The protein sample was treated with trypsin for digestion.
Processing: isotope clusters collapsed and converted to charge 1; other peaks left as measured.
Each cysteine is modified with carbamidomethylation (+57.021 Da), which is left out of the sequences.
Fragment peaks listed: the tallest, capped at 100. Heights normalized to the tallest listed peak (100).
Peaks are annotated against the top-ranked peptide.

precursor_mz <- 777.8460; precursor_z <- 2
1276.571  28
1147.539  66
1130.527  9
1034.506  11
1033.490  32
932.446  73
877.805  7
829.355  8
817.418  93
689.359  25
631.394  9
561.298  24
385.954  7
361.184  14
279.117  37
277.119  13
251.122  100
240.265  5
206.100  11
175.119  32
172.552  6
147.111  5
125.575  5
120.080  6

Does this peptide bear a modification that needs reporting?
None.

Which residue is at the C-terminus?
Arginine (R).

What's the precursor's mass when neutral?
Evaluating 2 × (m/z − 1.00728) gives 1553.677 Da.

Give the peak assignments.
175.12 y1, 361.18 y3, 561.30 y5, 689.36 y6, 817.42 y8, 932.45 y9, 1033.49 y10, 1147.54 y11, 1276.57 y12, 279.12 b2, 251.12 a2, 277.12 int FE, 120.08 immonium F

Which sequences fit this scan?
MFENTDGAQSIADR, probability 99%

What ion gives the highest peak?
m/z 251.122 is a2: the first 2 residues (MF), charge 1+, minus CO.

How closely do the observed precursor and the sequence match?
Theoretical m/z = 777.8463, thus error = -0.4 ppm.